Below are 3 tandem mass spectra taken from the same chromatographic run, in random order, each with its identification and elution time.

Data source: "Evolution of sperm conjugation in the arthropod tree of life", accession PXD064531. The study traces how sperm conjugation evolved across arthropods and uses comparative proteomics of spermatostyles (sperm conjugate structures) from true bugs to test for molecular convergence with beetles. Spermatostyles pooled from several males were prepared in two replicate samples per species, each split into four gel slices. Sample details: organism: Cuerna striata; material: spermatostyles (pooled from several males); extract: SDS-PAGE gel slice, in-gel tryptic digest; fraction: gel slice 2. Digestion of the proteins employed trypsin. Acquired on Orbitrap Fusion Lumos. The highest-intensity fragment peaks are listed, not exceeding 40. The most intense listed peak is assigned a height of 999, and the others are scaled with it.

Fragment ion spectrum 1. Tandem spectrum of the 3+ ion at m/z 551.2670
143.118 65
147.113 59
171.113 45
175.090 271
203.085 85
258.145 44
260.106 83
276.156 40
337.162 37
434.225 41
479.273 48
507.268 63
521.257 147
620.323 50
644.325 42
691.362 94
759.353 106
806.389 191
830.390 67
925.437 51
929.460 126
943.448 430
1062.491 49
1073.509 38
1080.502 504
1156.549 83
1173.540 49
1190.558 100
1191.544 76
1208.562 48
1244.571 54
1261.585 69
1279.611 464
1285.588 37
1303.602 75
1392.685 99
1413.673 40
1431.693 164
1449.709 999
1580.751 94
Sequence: AMGIAQHHDAVSGTEK 0.99
Peak assignments: 147.11 [y(1)]; 276.16 [y(2)]; 434.23 [y(4)]; 521.26 [y(5)]; 620.32 [y(6)]; 691.36 [y(7)]; 806.39 [y(8)]; 943.45 [y(9)]; 1080.50 [y(10)]; 1208.56 [y(11)]; 1279.61 [y(12)]; 1392.69 [y(13)]; 1449.71 [y(14)]; 1580.75 [y(15)]; 203.09 [b(2)]; 260.11 [b(3)]; 258.15 [y(2)-18]; 925.44 [y(9)-18]; 1062.49 [y(10)-18]; 1190.56 [y(11)-18]; 1191.54 [y(11)-17]; 1261.59 [y(12)-18]; 1431.69 [y(14)-18]; 175.09 [a(2)]; 143.12 [int. GI-28]; 171.11 [int. GI]; 337.16 [int. AQH]
Eluted at 33.3 min

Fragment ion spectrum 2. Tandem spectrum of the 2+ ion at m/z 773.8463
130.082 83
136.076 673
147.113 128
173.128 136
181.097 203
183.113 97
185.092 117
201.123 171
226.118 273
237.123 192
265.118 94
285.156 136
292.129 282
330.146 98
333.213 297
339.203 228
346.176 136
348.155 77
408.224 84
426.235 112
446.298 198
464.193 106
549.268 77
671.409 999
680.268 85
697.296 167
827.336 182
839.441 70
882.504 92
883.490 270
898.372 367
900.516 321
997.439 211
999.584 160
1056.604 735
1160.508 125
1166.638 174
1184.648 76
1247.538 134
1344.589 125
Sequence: TTPSYVAFTDC(cam)ER 0.99
Peak assignments: 464.19 [y(3)]; 680.27 [y(5)]; 827.34 [y(6)]; 898.37 [y(7)]; 997.44 [y(8)]; 1160.51 [y(9)]; 1247.54 [y(10)]; 1344.59 [y(11)]; 185.09 [b(2)-18]; 330.15 [int. PSY-18]; 348.16 [int. PSY]; 136.08 [imm Y]
Apparently also in the isolation window: VTYQGVQTPQISVK (2+, m/z 774.43): 147.11 [y(1)]; 201.12 [b(2)]; 333.21 [y(3)]; 446.30 [y(4)]; 549.27 [b(5)]; 671.41 [y(6)]; 900.52 [y(8)]; 999.58 [y(9)]; 1056.60 [y(10)]
Eluted at 65.5 min

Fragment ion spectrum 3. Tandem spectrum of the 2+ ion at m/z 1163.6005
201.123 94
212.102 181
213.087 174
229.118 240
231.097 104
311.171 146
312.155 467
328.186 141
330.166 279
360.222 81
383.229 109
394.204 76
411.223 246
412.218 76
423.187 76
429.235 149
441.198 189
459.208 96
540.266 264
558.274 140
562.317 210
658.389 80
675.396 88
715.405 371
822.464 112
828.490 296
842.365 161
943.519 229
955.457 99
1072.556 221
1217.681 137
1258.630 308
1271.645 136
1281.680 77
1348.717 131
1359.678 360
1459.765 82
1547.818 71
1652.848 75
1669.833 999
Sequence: ETVVEVPNVTWEDIGGLQNVK 0.99
Peak assignments: 360.22 [y(3)]; 658.39 [y(6)]; 715.41 [y(7)]; 828.49 [y(8)]; 943.52 [y(9)]; 1072.56 [y(10)]; 1258.63 [y(11)]; 1359.68 [y(12)]; 1669.83 [y(15)]; 231.10 [b(2)]; 330.17 [b(3)]; 429.24 [b(4)]; 558.27 [b(5)]; 1652.85 [y(15)-17]; 213.09 [b(2)-18]; 312.16 [b(3)-18]; 411.22 [b(4)-18]; 540.27 [b(5)-18]; 201.12 [int. TV]; 212.10 [int. PN]; 229.12 [int. VE]; 311.17 [int. VPN]; 328.19 [int. VVE]; 412.22 [int. PNVT]
Eluted at 102.1 min